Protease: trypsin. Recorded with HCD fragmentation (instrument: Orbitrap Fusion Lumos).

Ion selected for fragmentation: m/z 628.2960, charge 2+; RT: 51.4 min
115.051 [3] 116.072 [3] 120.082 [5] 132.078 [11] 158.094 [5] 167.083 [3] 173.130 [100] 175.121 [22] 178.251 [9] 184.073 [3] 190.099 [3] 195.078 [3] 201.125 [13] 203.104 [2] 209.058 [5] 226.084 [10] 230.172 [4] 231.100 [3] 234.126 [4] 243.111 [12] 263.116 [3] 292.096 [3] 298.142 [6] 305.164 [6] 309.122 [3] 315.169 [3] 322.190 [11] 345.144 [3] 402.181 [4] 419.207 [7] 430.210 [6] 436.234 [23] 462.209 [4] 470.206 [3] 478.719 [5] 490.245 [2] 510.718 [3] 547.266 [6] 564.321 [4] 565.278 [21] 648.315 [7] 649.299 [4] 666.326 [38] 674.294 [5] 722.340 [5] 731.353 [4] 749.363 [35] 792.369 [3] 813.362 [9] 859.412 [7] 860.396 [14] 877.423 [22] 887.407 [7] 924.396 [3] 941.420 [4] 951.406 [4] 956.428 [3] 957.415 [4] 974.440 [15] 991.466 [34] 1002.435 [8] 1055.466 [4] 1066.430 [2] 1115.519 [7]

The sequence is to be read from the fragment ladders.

Since the precursor at m/z 628.2960 has charge 2+, its neutral mass is 1254.577 Da.

y ions: C-terminus first, starting mass water plus a proton (19.018):
y1 175.121: +156.103 = R
y2 322.190: +147.069 = F
y3 436.234: +114.044 = N
y4 565.278: +129.044 = E
y5 666.326: +101.048 = T
y6 813.362: +147.036 = M(+15.99)
y7 941.420: +128.058 = Q
y8 1055.466: +114.046 = N
The whole peptide (MH+) lies 200.12 above the last y ion, matching perhaps L/I + S, or T + V (order unknown)

Beginning at a proton (1.007), read the b ions from the N-terminus:
b2 201.125: +200.118 = perhaps L/I + S, or T + V (order unknown)
b3 315.169: +114.044 = N

Result: <gap 200.118>NQM(+15.99)TENFR, incomplete where a mass is shown.

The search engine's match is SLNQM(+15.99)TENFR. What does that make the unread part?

200.118 = SL (calculated 200.116)
Whole peptide: calculated 1254.566 Da, measured 1254.577.

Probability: 0.99
Matched peaks:
y1	175.121
y2	322.190
y3	436.234
y4	565.278
y5	666.326
y6	813.362
y7	941.420
y8	1055.466
b2	201.125
b3	315.169
y1-NH3	158.094
y2-NH3	305.164
y3-NH3	419.207
y4-H2O	547.266
y5-H2O	648.315
y5-NH3	649.299
y6-CH4SO	749.363
y7-CH4SO	877.423
y7-NH3	924.396
y7-H2O^2+	462.209
y8-CH4SO	991.466
b3-NH3	298.142
a2	173.130
internal-TE-CO	203.104
internal-TE	231.100
internal-NQ	243.111
internal-TEN	345.144
Imm-F	120.082